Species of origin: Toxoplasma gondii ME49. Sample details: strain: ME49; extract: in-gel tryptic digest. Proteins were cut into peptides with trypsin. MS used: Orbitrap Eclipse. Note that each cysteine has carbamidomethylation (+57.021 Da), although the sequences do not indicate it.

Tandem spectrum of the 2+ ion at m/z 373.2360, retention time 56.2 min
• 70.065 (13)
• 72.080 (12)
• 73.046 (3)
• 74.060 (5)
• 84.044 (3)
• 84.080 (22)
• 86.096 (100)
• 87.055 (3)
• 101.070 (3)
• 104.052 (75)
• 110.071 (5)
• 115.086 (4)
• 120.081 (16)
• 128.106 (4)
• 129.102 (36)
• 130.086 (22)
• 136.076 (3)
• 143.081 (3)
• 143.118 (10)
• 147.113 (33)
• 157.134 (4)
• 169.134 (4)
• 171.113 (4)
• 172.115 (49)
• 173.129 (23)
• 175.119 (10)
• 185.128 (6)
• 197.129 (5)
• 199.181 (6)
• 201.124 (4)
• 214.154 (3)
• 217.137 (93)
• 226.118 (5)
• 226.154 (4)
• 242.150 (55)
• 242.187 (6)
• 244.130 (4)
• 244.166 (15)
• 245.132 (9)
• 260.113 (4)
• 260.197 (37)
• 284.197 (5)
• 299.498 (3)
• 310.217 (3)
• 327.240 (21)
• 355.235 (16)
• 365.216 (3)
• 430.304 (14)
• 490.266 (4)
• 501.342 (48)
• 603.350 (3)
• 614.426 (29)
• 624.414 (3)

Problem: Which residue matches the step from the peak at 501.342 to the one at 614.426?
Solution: Spacing 113.084 -> leucine or isoleucine (L/I), residue mass 113.084.

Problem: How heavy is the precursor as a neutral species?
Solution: Evaluating 2 × (m/z − 1.00728) gives 744.457 Da.

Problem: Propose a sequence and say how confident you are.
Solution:
- MLAGLLK: very high

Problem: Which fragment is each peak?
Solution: 84.080 (imm. K-NH3), 86.096 (imm. L/I), 104.052 (imm. M), 129.102 (y(1)-H2O), 130.086 (y(1)-NH3), 143.118 (internal GL-CO), 147.113 (y(1)), 157.134 (internal LA-CO), 171.113 (internal GL), 185.128 (internal LA), 217.137 (a(2)), 242.150 (internal LAG), 242.187 (y(2)-H2O), 245.132 (b(2)), 260.197 (y(2)), 284.197 (internal GLL), 355.235 (internal LAGL), 430.304 (y(4)), 501.342 (y(5)), 614.426 (y(6))

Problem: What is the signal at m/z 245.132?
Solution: For m/z 245.132, the assignment is b(2): the first 2 residues (ML), charge 1+.

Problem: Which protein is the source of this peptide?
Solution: ATP-binding cassette sub-family E member 1, putative (TGME49_216790, A0A125YMA1), residues 404 to 410.

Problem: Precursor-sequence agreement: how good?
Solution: The theoretical value, m/z 373.2357, yields a relative error of +0.9 ppm.